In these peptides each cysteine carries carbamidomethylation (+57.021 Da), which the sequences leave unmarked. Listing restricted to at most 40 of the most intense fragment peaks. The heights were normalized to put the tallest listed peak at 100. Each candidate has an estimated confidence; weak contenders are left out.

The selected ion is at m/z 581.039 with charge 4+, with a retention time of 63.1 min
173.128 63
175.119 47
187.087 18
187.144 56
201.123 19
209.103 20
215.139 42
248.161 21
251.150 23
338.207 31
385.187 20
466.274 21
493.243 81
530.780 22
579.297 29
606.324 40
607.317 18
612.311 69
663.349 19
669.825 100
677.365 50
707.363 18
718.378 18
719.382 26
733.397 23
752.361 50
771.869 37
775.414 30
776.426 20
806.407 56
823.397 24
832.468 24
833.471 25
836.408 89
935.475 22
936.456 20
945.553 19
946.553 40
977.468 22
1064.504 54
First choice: SLLHAEQGFDYERPIFAGDR
How sure: 0.90
Molecular formula: C104H153N29O32 | Calculated mass: 2320.1236 Da | Intensity explained: 27% | Bonds covered: 7 of 19 | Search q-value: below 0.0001 | Protein: MaoC domain protein (MXAN_4673, Q1D3D4) | Protein positions: 77-96 | Order not fixed by the main ion series: S1-L2, L3-Q7, G8-F9, E12-R13, P14-D19
Assigned peaks:
m/z 669.825: y11++
m/z 612.311: y10++
m/z 173.128: a2+
m/z 175.119: y1+
m/z 771.869: y13++
m/z 775.414: y7+
m/z 530.780: y9++
m/z 201.123: b2+
Likely interfering peptide: AWAHIQEVEALGGMTK, charge 3, m/z 580.96; its peaks: y2+ 248.161, y5+ 493.243, y6+ 606.324, y7+ 677.365, b6+ 707.363, y8+ 806.407, b7+ 836.408, b8+ 935.475

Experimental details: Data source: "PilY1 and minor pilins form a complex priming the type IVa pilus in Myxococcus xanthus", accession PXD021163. Origin (species): Myxococcus xanthus DK 1622. Experimental condition: strain: DK1622 derivative. Digestion protease: trypsin. Analysis was carried out on Q Exactive.